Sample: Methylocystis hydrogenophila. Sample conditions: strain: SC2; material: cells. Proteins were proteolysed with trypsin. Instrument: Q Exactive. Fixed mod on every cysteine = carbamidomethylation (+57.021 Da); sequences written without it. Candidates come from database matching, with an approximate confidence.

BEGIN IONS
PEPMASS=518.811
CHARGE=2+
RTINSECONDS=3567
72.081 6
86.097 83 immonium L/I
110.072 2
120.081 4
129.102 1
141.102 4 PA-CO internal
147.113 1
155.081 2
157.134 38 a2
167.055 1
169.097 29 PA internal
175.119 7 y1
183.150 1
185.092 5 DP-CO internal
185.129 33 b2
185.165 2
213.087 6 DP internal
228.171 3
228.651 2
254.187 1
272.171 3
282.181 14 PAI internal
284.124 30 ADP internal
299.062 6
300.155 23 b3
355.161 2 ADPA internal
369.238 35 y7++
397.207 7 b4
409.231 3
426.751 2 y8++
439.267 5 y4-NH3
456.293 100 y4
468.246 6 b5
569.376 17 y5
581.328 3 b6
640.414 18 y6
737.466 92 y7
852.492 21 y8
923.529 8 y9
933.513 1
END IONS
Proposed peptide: LADPAIPIAR
Est. probability: 0.99
Alternative assignments: -
Modifications: none
Molecular formula: C47H81N13O13
Calculated monoisotopic mass: 1035.6077 Da
Explained intensity: 94%
Cleavages seen: 7 of 9
Protein: Electron transfer flavoprotein-ubiquinone oxidoreductase (EHO51_09250, A0A3G8M707)
Location: 478-487
Observed mass: 1035.607 Da